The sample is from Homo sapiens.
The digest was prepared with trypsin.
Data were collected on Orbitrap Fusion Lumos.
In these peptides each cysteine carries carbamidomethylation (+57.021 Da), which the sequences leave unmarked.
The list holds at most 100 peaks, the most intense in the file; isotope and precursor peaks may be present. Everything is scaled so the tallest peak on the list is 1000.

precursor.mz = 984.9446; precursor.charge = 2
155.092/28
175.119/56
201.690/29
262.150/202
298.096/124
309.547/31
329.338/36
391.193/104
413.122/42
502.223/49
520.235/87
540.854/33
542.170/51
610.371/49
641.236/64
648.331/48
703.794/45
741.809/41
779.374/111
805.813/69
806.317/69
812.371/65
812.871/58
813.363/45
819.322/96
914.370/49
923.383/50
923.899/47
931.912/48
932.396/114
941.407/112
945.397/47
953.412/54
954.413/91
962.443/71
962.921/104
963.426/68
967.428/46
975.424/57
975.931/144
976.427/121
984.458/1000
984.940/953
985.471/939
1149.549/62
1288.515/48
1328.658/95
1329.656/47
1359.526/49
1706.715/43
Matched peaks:
  610.371 y5
  1328.658 y12
  298.096 b2
  413.122 b3
  542.170 b4
  641.236 b5
  1288.515 b11
  1359.526 b12
  805.813 b14++
  1706.715 b15-NH3
  975.931 prec-H2O++
  984.940 prec++
  806.317 b14++ 13C
  976.427 prec-H2O++ 13C
  1329.656 y12 13C
Putative peptide: HCDEVGFNAEEAHNIVK
Conf.: 0.90
Modified residues: only the fixed ones | Mass error: -2.5 ppm | Matched intensity: 32% | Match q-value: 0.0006 | Protein match: Dynein light chain Tctex-type 3 (DYNLT3, P51808) | Protein positions: 7-23 | Protein's organism: Homo sapiens | Stretches of unproven order: H1-C2, G6-E11, H13-N14, I15-K17